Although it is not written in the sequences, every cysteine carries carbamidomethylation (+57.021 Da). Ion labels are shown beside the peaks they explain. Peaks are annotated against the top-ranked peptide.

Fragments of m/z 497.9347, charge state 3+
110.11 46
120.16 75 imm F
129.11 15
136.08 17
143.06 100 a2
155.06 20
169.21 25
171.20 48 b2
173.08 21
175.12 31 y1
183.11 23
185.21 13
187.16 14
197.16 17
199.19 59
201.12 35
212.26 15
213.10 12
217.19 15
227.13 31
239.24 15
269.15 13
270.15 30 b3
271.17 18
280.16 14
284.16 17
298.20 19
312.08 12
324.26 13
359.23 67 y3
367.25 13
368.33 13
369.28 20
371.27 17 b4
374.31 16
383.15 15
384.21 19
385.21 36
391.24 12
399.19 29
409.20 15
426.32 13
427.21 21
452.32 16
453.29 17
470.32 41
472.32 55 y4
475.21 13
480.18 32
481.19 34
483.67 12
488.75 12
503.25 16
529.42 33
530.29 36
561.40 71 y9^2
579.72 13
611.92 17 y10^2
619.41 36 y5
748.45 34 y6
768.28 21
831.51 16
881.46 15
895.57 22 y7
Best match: GIVTPEM(+15.99)EFIAIR
Confidence: high, 99%
PTMs: oxidation on M7
Formula: C67H110N16O20S
Theoretical neutral mass: 1490.7803 Da
Error: +1.3 ppm
Observed mass: 1490.782 Da
Order taken from the database: G1-I2, P5-E6, A11-I12

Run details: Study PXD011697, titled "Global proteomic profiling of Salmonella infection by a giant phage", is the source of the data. This one is from Salmonella phage SPN3US. Experimental condition: material: cells; medium: M9CA medium with glucose. Cleavage enzyme: trypsin. Instrument used: Orbitrap Fusion Lumos. Fragment tolerance: 0.5 m/z.